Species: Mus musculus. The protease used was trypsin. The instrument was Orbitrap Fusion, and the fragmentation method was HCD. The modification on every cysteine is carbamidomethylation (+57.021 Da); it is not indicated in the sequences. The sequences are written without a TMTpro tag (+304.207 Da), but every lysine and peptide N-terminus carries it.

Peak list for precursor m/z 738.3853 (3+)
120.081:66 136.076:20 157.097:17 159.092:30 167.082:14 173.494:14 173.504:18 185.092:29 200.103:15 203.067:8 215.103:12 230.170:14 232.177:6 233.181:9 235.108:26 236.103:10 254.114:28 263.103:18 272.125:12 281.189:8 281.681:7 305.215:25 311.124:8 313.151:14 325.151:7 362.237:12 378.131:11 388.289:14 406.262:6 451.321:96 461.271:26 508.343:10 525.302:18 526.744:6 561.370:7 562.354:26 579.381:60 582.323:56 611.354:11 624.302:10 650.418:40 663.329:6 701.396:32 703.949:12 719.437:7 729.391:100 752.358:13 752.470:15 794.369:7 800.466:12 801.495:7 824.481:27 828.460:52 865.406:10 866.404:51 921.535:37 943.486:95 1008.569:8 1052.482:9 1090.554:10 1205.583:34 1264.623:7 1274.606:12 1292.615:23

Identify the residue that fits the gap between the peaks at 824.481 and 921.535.
Observed 97.054, residue mass 97.053, matched to proline (P).

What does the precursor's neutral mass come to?
2212.134 Da, obtained as 3 × (m/z − 1.00728).

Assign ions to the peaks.
imm(F) (120.081) | imm(Y) (136.076) | internal-SP-CO (157.097) | internal-SP-H2O (167.082) | internal-SP (185.092) | internal-AQ (200.103) | internal-DS (203.067) | internal-VD (215.103) | internal-DF-CO (235.108) | internal-SPS-H2O (254.114) | internal-DF (263.103) | internal-SPS (272.125) | y2-NH3(2+) (281.681) | tag ion (305.215) | b1 (362.237) | internal-DFD (378.131) | y1 (451.321) | y6(2+) (461.271) | b2 (525.302) | y2-H2O (561.370) | y2-NH3 (562.354) | y2 (579.381) | b3 (582.323) | y3 (650.418) | a4 (701.396) | y4-H2O (719.437) | b4 (729.391) | a5 (800.466) | y5 (824.481) | b5 (828.460) | y6 (921.535) | b6 (943.486) | y7 (1008.569) | b7 (1090.554) | b8 (1205.583) | a9 (1264.623) | b9-H2O (1274.606) | b9 (1292.615)

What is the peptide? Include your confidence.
{"GYGFVDFDSPSSAQK": "firm"}

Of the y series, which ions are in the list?
y1, y2, y3, y5, y6 and y7.

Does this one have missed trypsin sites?
Missed cleavages: none.

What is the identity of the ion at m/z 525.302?
The identity of the m/z 525.302 peak is b2: the first 2 residues (GY), charge 1+.

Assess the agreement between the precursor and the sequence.
Theory gives m/z 738.3839; the error is then +2.0 ppm.